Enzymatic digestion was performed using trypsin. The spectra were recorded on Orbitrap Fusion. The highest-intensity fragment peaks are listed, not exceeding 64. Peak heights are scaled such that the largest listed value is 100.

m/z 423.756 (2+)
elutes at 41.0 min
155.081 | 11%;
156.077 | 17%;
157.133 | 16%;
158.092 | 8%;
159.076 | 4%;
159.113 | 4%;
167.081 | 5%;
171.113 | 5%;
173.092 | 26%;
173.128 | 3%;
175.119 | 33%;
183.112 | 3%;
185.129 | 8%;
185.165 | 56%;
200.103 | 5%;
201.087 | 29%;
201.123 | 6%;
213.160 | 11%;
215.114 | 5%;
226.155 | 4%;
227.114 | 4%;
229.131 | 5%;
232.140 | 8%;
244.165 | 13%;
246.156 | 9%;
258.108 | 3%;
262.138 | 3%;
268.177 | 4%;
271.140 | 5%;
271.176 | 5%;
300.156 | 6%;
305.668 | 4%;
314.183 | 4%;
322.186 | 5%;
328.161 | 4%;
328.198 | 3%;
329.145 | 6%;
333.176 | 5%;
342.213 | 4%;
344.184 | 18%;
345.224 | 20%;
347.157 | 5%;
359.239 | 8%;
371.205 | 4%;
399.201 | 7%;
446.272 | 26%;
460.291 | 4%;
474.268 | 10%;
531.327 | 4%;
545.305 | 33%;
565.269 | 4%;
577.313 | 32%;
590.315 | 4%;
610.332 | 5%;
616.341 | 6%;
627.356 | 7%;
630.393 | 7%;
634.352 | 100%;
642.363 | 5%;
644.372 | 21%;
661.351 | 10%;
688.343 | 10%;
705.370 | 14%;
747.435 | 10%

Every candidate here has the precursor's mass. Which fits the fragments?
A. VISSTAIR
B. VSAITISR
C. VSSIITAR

A

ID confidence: firm
Fragment assignments:
y1-NH3	158.092
y1	175.119
a2	185.165
b2	213.160
y2-NH3	271.176
y3-NH3	342.213
SSTA internal	347.157
y3	359.239
y4	460.291
y6-H2O	616.341
y6	634.352
y7	747.435